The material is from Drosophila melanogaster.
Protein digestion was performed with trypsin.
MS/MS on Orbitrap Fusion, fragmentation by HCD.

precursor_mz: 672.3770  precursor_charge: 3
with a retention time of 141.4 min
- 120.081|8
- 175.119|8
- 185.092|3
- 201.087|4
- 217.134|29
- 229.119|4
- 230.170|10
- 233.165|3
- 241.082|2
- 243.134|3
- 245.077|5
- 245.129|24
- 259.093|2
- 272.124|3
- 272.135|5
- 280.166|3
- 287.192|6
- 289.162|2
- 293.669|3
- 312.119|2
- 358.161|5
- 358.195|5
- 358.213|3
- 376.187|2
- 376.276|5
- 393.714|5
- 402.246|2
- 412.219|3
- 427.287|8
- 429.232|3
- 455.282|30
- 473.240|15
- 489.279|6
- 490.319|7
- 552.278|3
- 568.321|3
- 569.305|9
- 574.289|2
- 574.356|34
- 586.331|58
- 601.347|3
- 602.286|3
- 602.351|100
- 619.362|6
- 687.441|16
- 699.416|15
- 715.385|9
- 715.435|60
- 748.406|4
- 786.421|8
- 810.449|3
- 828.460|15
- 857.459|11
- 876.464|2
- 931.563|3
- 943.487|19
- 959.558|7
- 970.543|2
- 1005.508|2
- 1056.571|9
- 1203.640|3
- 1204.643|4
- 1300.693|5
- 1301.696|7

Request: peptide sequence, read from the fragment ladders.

At charge 3+, a precursor m/z of 672.3770 gives a neutral mass of 2014.109 Da.

The y ions, taken from the C-terminus, build up from water plus a proton (19.018):
y1 175.119: +156.101 = R
y2 289.162: +114.043 = N
y3 402.246: +113.084 = L/I
y4 489.279: +87.033 = S
y5 586.331: +97.052 = P
y6 699.416: +113.085 = L/I
y7 828.460: +129.044 = E
y8 943.487: +115.027 = D
y9 1056.571: +113.084 = L/I
y10 1203.640: +147.069 = F
y11 1300.693: +97.053 = P
Last y ion to MH+: 714.42 = an unresolved gap

b ladder, read from the N-terminal end, beginning with a proton (1.007):
b1 287.192: +286.185 = G with the terminal +229.16
b3 455.282: +168.090 = a gap consistent with A + P
b4 602.351: +147.069 = F
b5 715.435: +113.084 = L/I
b7 959.558: +244.123 = a gap consistent with F + P, or L/I + M

Together the steps give (tmt)-G{168.090}FLPFLDELPSLNR, with each open stretch written as its mass. Any L could be I.

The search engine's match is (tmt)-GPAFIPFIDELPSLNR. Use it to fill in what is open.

168.090: PA, 168.090 by calculation
Peptide mass: 2014.109 Da (calculated).

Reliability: very high, 99%
Peak identities: 120.08 [imm(F)], 175.12 [y1], 185.09 [internal PS], 217.13 [internal PF-CO], 229.12 [internal ID], 230.17 [intact tag], 243.13 [internal EL], 245.08 [internal DE], 245.13 [internal PF], 272.14 [y2-NH3], 287.19 [b1], 289.16 [y2], 293.67 [y5²⁺], 358.16 [internal IDE], 358.21 [internal FIP], 376.19 [internal FID], 402.25 [y3], 412.22 [internal PSLN], 427.29 [a3], 455.28 [b3], 473.24 [internal PFID], 489.28 [y4], 568.32 [y5-H2O], 569.31 [y5-NH3], 574.36 [a4], 586.33 [y5], 602.29 [internal PFIDE], 602.35 [b4], 687.44 [a5], 699.42 [y6], 715.44 [b5], 810.45 [y7-H2O], 828.46 [y7], 931.56 [a7], 943.49 [y8], 959.56 [b7], 1056.57 [y9], 1203.64 [y10], 1204.64 [y10+i], 1300.69 [y11], 1301.70 [y11+i]